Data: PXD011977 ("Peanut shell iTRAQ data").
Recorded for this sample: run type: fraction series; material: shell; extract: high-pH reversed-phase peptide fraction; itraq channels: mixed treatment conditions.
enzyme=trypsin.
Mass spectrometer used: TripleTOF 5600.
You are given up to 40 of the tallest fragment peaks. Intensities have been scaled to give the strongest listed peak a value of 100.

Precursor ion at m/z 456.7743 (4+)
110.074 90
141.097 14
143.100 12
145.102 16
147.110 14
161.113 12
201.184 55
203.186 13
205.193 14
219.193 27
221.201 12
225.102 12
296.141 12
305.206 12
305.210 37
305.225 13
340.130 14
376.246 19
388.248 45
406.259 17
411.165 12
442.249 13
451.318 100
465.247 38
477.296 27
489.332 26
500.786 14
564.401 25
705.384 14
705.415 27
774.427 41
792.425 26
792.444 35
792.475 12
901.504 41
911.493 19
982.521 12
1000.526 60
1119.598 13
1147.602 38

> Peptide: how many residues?
11 amino acid residues.

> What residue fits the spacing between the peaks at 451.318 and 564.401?
That is a gap of 113.083, so it matches leucine or isoleucine (L/I) (residue mass 113.084).

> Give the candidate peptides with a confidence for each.
(+304.21)-TAIDSHAFLLK(+304.21) (very high)

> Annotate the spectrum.
451.318 = y1, 1000.526 = b7, 774.427 = b5-H2O, 1147.602 = b8, 465.247 = b6++, 305.210 = whole tag, 792.444 = b5, 477.296 = b2, 564.401 = y2, 911.493 = b6-H2O, 406.259 = b1, 982.521 = b7-H2O

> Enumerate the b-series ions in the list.
b1, b2, b5, b6, b7 and b8.